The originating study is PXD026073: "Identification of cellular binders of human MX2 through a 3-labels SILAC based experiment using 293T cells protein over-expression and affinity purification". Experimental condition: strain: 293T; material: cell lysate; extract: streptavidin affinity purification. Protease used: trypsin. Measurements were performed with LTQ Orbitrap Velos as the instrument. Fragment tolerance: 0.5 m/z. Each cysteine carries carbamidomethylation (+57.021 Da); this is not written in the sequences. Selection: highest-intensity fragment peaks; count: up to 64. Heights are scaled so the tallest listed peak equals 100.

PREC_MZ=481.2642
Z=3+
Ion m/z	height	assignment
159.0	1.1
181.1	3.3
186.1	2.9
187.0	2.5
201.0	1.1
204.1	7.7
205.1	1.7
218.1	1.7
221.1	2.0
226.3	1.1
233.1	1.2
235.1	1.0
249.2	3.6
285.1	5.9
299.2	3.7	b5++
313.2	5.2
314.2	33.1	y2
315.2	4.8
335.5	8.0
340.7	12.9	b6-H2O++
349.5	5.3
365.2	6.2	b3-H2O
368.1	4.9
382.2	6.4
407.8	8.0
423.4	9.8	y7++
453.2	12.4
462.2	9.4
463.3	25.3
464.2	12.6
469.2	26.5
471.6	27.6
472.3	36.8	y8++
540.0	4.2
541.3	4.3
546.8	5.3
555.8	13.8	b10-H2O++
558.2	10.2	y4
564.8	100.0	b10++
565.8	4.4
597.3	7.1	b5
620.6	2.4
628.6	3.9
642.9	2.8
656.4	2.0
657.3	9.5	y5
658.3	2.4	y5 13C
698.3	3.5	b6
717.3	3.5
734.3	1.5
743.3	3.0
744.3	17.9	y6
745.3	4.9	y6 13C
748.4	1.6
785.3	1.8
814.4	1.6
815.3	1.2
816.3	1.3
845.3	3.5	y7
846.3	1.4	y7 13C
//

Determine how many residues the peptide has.
Length: 12 residues.

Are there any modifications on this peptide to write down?
Yes, report a SILAC label on K2 and a SILAC label on K12.

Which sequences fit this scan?
HK[Label:2H(4)]LDVTSVEDYK[Label:2H(4)]
Match probability: 0.99
Also possible: n/a

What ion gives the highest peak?
The ion observed at m/z 564.8 is b10++. It represents the first 10 residues (HKLDVTSVED), charge 2+.